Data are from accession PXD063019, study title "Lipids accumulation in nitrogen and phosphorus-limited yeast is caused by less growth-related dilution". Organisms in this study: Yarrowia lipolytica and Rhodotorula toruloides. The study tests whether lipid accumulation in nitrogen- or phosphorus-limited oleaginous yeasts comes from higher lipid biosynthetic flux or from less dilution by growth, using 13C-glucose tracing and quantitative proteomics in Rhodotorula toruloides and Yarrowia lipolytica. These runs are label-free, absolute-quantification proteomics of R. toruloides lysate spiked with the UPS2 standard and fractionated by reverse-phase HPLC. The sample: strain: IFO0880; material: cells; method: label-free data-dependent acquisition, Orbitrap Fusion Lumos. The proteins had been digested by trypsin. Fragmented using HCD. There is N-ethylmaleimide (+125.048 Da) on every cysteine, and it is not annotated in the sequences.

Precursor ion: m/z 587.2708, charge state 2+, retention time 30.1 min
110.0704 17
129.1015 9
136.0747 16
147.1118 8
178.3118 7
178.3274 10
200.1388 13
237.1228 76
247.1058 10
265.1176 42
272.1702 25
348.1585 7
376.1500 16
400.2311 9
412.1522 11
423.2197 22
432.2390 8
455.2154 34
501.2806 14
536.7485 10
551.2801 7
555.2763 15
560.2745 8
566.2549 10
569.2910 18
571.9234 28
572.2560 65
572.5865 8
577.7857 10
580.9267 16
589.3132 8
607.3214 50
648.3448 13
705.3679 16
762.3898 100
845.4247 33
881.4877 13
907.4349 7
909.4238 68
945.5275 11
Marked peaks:
y2 +PR: 272.1702
y3 +Q: 400.2311
y4 +T: 501.2806
y5 +F: 648.3448
y6 +G: 705.3679
y7 +G: 762.3898
y8 +M[+15.9949]: 909.4238
y8(2+): 455.2154
y9(2+) +Y: 536.7485
b2 +TY: 265.1176
b3 +M[+15.9949]: 412.1522
y8-CH4SO: 845.4247
y8-CH4SO(2+): 423.2197
b2-H2O: 247.1058
a2: 237.1228
Imm-Y: 136.0747
Top candidate: TYM[+15.9949]GGFTQPR 99%
Modifications: oxidation on M3 | Precursor error: -1.2 ppm | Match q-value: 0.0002 | Observed mass: 1172.527 Da | Order not fixed by the main ion series: P9-R10